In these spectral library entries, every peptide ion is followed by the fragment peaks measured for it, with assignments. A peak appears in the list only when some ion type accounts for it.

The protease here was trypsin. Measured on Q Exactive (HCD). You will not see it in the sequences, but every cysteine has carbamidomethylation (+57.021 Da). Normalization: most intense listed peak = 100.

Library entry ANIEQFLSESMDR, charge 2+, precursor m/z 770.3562
m/z:120.081, i:24, assignment:immonium F
m/z:175.119, i:40, assignment:y1
m/z:186.088, i:100, assignment:b2
m/z:243.133, i:16, assignment:internal IE
m/z:508.215, i:31, assignment:y4
m/z:724.295, i:58, assignment:y6
m/z:837.371, i:50, assignment:y7
m/z:984.441, i:65, assignment:y8
m/z:1095.477, i:32, assignment:y9-NH3
m/z:1112.498, i:51, assignment:y9
m/z:1241.538, i:47, assignment:y10
Reliability: 99%

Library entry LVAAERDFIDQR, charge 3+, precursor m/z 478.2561
m/z:101.072, i:3, assignment:immonium Q
m/z:112.088, i:3, assignment:immonium R-NH3
m/z:120.081, i:5, assignment:immonium F
m/z:158.093, i:2, assignment:y1-NH3
m/z:175.118, i:11, assignment:y1
m/z:185.165, i:58, assignment:a2
m/z:213.160, i:13, assignment:b2
m/z:285.166, i:4, assignment:y2-H2O
m/z:286.152, i:7, assignment:y2-NH3
m/z:303.178, i:100, assignment:y2
m/z:418.201, i:2, assignment:y3
m/z:428.228, i:3, assignment:internal AAER
m/z:475.245, i:5, assignment:y7++
m/z:575.289, i:7, assignment:y9++
m/z:610.804, i:76, assignment:y10++
m/z:660.342, i:17, assignment:y11++
m/z:678.354, i:7, assignment:y5
m/z:776.358, i:5, assignment:y6-NH3
m/z:793.372, i:6, assignment:y6
m/z:932.469, i:2, assignment:y7-NH3
Reliability: 99%

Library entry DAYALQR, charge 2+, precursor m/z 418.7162
m/z:101.071, i:7, assignment:immonium Q
m/z:136.076, i:100, assignment:immonium Y
m/z:158.093, i:2, assignment:y1-NH3
m/z:159.077, i:35, assignment:a2
m/z:175.119, i:13, assignment:y1
m/z:187.072, i:10, assignment:b2
m/z:207.113, i:11, assignment:internal AY-CO
m/z:235.107, i:5, assignment:internal AY
m/z:242.152, i:1, assignment:internal LQ
m/z:286.151, i:7, assignment:y2-NH3
m/z:303.178, i:8, assignment:y2
m/z:325.686, i:2, assignment:y5++
m/z:332.127, i:1, assignment:b3-H2O
m/z:350.137, i:4, assignment:b3
m/z:399.235, i:3, assignment:y3-NH3
m/z:416.261, i:28, assignment:y3
m/z:470.273, i:2, assignment:y4-NH3
m/z:487.299, i:61, assignment:y4
m/z:633.338, i:2, assignment:y5-NH3
m/z:650.362, i:38, assignment:y5
Reliability: 98%

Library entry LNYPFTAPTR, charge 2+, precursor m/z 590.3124
m/z:120.081, i:7, assignment:immonium F
m/z:136.076, i:33, assignment:immonium Y
m/z:158.091, i:5, assignment:y1-NH3
m/z:175.119, i:9, assignment:y1
m/z:200.140, i:11, assignment:a2
m/z:211.108, i:13, assignment:b2-NH3
m/z:217.134, i:5, assignment:internal PF-CO
m/z:228.135, i:58, assignment:b2
m/z:245.130, i:5, assignment:internal PF
m/z:346.177, i:6, assignment:internal PFT
m/z:356.195, i:4, assignment:y3-NH3
m/z:373.222, i:7, assignment:y3
m/z:386.214, i:5, assignment:y7-H2O++
m/z:391.198, i:4, assignment:b3
m/z:395.216, i:15, assignment:y7++
m/z:444.256, i:7, assignment:y4
m/z:476.751, i:5, assignment:y8++
m/z:545.306, i:23, assignment:y5
m/z:692.372, i:22, assignment:y6
m/z:789.424, i:100, assignment:y7
m/z:935.465, i:11, assignment:y8-NH3
m/z:952.497, i:18, assignment:y8
Reliability: 99%

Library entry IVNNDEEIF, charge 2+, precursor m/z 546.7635
m/z:102.055, i:9, assignment:immonium E
m/z:120.081, i:100, assignment:immonium F
m/z:166.086, i:76, assignment:y1
m/z:185.165, i:8, assignment:a2
m/z:213.160, i:6, assignment:b2
m/z:229.093, i:7, assignment:internal NN
m/z:230.076, i:2, assignment:internal ND
m/z:241.082, i:2, assignment:internal EE-H2O
m/z:245.077, i:2, assignment:internal DE
m/z:259.093, i:4, assignment:internal EE
m/z:279.170, i:7, assignment:y2
m/z:327.202, i:3, assignment:b3
m/z:328.163, i:2, assignment:internal VNN
m/z:344.121, i:9, assignment:internal NND
m/z:359.120, i:2, assignment:internal NDE
m/z:374.119, i:5, assignment:internal DEE
m/z:441.250, i:2, assignment:b4
m/z:473.165, i:6, assignment:internal NNDE
m/z:487.207, i:3, assignment:internal DEEI
m/z:488.162, i:6, assignment:internal NDEE
m/z:539.254, i:3, assignment:b5-NH3
m/z:556.270, i:6, assignment:b5
m/z:668.292, i:3, assignment:b6-NH3
m/z:685.318, i:4, assignment:b6
m/z:797.325, i:7, assignment:b7-NH3
m/z:814.352, i:4, assignment:b7
Reliability: 99%